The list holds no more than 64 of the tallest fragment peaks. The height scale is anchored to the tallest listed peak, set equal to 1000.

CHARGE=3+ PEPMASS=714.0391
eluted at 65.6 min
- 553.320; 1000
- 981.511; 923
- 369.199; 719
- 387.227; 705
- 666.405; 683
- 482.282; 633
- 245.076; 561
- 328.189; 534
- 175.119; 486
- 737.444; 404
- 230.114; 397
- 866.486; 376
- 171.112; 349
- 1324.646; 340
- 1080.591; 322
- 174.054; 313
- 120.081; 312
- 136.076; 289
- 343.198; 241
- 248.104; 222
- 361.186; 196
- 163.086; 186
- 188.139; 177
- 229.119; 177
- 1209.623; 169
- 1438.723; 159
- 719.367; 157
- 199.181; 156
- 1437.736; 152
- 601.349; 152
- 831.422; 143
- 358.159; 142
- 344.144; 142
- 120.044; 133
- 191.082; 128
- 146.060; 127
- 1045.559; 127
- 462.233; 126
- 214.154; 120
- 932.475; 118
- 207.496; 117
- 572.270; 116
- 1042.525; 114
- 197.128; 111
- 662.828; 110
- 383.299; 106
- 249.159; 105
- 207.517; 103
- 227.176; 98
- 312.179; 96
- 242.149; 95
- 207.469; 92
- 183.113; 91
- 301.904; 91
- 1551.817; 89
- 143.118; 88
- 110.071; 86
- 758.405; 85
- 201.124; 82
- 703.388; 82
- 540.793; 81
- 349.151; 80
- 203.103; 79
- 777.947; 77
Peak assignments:
imm(H)	110.071
a2	143.118
b2	171.112
y1	175.119
LL-CO internal	199.181
LD-CO internal	201.124
QL-CO internal	214.154
LL internal	227.176
LD internal	229.119
TQ internal	230.114
QL internal	242.149
DE internal	245.076
GW[Trp->Kynurenin] internal	248.104
y2	312.179
TQL internal	343.198
DEV internal	344.144
GW[Trp->Kynurenin]T internal	349.151
LDE internal	358.159
b3	361.186
y3	369.199
b4	462.233
y4	482.282
y10²⁺	540.793
y5	553.320
y12²⁺	662.828
y6	666.405
y13²⁺	719.367
y7	737.444
y15-NH3²⁺	831.422
y8	866.486
y9	981.511
b9-H2O	1042.525
y10	1080.591
y11	1209.623
y12	1324.646
y13	1437.736
Assignment: LGW[Trp->Kynurenin]TQLLDEVDEALALGHR (0.90)
Modifications: oxidation to kynurenine on W3
Formula: C94H150N26O31
Calculated mass: 2139.0960 Da
Bonds covered: 16 of 18
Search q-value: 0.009
Neutral mass: 2139.095 Da
Residues the ladder does not order: L1-G2, Q5-L6

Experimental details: Proteolysis was carried out with trypsin. MS instrument: Q Exactive | fragmentation: HCD.